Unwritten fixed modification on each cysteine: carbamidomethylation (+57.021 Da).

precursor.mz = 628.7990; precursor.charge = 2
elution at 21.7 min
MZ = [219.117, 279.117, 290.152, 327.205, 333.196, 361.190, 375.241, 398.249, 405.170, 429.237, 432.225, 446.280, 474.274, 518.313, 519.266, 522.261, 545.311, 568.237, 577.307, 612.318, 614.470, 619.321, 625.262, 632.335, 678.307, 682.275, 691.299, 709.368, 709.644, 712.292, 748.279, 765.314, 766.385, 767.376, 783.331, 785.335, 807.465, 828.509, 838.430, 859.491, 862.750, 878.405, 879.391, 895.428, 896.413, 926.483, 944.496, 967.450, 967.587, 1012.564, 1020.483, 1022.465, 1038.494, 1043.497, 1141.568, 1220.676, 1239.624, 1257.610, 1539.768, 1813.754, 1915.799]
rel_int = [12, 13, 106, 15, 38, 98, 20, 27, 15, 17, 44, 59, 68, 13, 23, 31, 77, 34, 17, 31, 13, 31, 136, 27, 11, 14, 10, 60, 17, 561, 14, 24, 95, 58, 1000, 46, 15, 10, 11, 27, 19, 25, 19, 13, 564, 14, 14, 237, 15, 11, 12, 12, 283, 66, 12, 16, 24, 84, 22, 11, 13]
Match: AFAAIASGYDDR (confident)
Mods: none | Precursor mass error: +0.1 ppm | Explained intensity: 77% | Bonds covered: 9 of 11 | Neutral mass: 1255.583 Da
Assignments:
y3 405.170
y4 568.237
y5 625.262
y6 712.292
y7 783.331
y8 896.413
y10 1038.494
b2 219.117
b3 290.152
b4 361.190
b5 474.274
b6 545.311
b7 632.335
b10 967.450
y7-H2O 765.314
y8-H2O 878.405
y8-NH3 879.391
y10-H2O 1020.483
a4 333.196
a5 446.280
int AAIA 327.205

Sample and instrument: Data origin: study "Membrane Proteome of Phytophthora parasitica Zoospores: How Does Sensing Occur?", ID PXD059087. Taxonomy: Phytophthora nicotianae. The sample: material: zoospore flagella membrane fraction; time: zoospore stage; medium: V8 liquid medium, then 2% water agar for 7 days, zoospores released in water; extract: membrane-enriched (Mem-PER), SDS-PAGE gel band in-gel tryptic digest. Proteolysis: trypsin. Acquired on timsTOF Pro.